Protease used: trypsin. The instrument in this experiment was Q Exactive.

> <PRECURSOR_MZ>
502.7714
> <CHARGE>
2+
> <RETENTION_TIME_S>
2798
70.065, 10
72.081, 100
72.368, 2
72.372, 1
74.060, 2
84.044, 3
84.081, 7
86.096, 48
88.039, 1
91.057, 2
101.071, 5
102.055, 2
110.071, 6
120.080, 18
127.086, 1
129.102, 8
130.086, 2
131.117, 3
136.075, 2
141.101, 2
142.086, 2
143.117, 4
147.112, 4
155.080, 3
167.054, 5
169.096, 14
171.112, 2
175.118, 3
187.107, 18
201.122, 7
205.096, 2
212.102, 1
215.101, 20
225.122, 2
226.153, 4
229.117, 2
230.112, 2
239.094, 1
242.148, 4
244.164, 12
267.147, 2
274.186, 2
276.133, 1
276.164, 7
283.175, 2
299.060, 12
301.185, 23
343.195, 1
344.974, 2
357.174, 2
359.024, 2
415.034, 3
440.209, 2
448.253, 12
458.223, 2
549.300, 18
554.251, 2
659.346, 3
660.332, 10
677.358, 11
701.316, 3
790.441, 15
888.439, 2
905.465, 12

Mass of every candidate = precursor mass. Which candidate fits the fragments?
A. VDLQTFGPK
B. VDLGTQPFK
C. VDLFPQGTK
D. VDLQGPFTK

A = VDLQTFGPK. The b and y ions that match come to 9 for A, 5 for B, 5 for C and 6 for D.

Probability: 0.99
Annotation:
immonium P 70.07
immonium V 72.08
immonium T 74.06
immonium Q-NH3 84.04
immonium K-NH3 84.08
immonium L/I 86.10
immonium D 88.04
immonium Q 101.07
immonium F 120.08
int. GP-CO 127.09
y1-H2O 129.10
y1-NH3 130.09
y1 147.11
int. GP 155.08
a2 187.11
int. DL-CO 201.12
int. FG 205.10
int. QT-H2O 212.10
b2 215.10
y2-H2O 226.15
int. DL 229.12
int. QT 230.11
int. LQ 242.15
y2 244.16
y3-H2O 283.18
y3 301.19
int. LQT 343.20
int. DLQ 357.17
y4 448.25
int. DLQT 458.22
y5 549.30
y6-H2O 659.35
y6-NH3 660.33
y6 677.36
y7 790.44
y8-NH3 888.44
y8 905.47